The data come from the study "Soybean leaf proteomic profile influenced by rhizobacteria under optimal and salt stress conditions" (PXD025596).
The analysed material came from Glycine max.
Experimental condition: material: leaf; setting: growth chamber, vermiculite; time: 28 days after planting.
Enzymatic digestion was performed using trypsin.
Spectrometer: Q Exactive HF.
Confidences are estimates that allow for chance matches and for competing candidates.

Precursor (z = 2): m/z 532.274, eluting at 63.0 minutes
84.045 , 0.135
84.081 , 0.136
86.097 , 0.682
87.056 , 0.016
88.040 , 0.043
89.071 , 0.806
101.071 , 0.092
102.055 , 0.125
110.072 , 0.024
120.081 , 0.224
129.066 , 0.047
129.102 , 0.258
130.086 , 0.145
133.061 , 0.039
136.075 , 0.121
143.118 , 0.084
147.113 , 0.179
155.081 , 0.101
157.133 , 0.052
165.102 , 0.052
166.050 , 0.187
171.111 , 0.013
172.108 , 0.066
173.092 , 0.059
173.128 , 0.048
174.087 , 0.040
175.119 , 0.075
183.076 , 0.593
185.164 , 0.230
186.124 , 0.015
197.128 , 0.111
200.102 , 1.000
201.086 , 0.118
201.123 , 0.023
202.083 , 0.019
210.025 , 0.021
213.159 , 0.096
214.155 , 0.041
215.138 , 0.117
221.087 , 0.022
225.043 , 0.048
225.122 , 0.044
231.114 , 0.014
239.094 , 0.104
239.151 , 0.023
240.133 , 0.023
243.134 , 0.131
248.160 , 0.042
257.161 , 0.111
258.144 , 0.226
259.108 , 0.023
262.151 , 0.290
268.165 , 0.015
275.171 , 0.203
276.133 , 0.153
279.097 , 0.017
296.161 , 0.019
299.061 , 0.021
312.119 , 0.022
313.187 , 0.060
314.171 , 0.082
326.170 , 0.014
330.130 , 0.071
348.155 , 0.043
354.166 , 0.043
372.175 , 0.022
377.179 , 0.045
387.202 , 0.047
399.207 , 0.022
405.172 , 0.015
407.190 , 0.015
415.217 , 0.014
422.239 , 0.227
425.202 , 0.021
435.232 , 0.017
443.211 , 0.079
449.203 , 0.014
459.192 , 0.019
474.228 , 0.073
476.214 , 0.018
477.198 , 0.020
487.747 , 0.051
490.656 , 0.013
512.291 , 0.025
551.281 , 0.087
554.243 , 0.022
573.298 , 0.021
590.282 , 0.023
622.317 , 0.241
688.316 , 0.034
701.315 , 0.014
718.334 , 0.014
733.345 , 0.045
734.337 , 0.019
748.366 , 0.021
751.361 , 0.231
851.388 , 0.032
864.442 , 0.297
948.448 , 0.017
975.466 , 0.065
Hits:
#1 AQLEAEFQK (0.99)
Modified residues: none | Molecular formula: C47H74N12O16 | Share of listed intensity explained: 64% | Cleavages seen: 7 of 8 | Neutral mass: 1062.533 Da | Order not fixed by the main ion series: A1-Q2
Explained peaks: 84.045 -> immonium E-H2O | 84.081 -> immonium K-NH3 | 86.097 -> immonium L/I | 101.071 -> immonium Q | 102.055 -> immonium E | 120.081 -> immonium F | 129.102 -> y1-H2O | 130.086 -> y1-NH3 | 147.113 -> y1 | 172.108 -> a2 | 173.092 -> internal EA-CO | 183.076 -> b2-NH3 | 200.102 -> b2 | 201.086 -> internal EA | 215.138 -> internal LE-CO | 225.122 -> internal LE-H2O | 243.134 -> internal LE | 257.161 -> y2-H2O | 258.144 -> y2-NH3 | 275.171 -> y2 | 276.133 -> internal FQ | 296.161 -> b3-NH3 | 312.119 -> internal EAE-H2O | 313.187 -> b3 | 314.171 -> internal LEA | 330.130 -> internal EAE | 348.155 -> internal AEF | 422.239 -> y3 | 425.202 -> b4-NH3 | 443.211 -> internal LEAE | 476.214 -> internal AEFQ | 477.198 -> internal EAEF | 487.747 -> y8-H2O 2+ | 551.281 -> y4 | 622.317 -> y5 | 733.345 -> y6-H2O | 734.337 -> y6-NH3 | 751.361 -> y6 | 864.442 -> y7